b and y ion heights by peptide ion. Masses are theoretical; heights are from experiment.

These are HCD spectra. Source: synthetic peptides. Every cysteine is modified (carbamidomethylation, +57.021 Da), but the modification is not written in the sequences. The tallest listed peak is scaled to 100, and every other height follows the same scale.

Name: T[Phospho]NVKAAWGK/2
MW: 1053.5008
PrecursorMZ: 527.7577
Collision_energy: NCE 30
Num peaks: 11
147.113 44 y1+
204.134 48 y2+
330.695 4 y6++
380.229 16 y7++
390.214 27 y3+
437.251 20 y8++
461.251 35 y4+
532.288 76 y5+
660.383 100 y6+
759.451 33 y7+
873.494 18 y8+

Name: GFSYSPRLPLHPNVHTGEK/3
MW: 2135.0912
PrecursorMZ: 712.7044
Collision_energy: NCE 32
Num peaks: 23
147.113 16 y1+
205.097 19 b2+
292.129 14 b3+
333.177 6 y3+
434.225 17 y4+
441.227 45 y8++
509.757 13 y9++
571.283 16 y5+
628.333 16 b11++
670.352 5 y6+
733.881 13 b13++
784.395 6 y7+
795.378 9 b7+
797.944 30 y14++
841.460 21 y15++
851.944 6 b15++
881.448 100 y8+
908.462 4 b8+
922.992 22 y16++
966.508 59 y17++
995.500 17 b18++
1118.599 73 b10+
1255.658 32 b11+

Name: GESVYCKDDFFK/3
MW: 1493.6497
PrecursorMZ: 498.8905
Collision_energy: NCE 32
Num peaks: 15
147.113 28 y1+
187.071 55 b2+
274.103 7 b3+
294.181 19 y2+
400.203 3 y6++
441.250 20 y3+
480.218 36 y7++
556.277 14 y4+
561.750 100 y8++
611.284 14 y9++
654.800 46 y10++
671.304 22 y5+
799.398 29 y6+
959.429 27 y7+
1122.492 30 y8+

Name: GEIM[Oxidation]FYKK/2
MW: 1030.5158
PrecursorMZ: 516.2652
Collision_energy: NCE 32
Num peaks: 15
147.113 47 y1+
187.071 85 b2+
275.208 41 y2+
293.173 3 y4++
300.155 31 b3+
366.691 13 y5++
423.233 83 y6++
438.271 30 y3+
447.191 13 b4+
487.754 9 y7++
585.340 70 y4+
594.259 10 b5+
732.375 100 y5+
757.323 5 b6+
845.459 64 y6+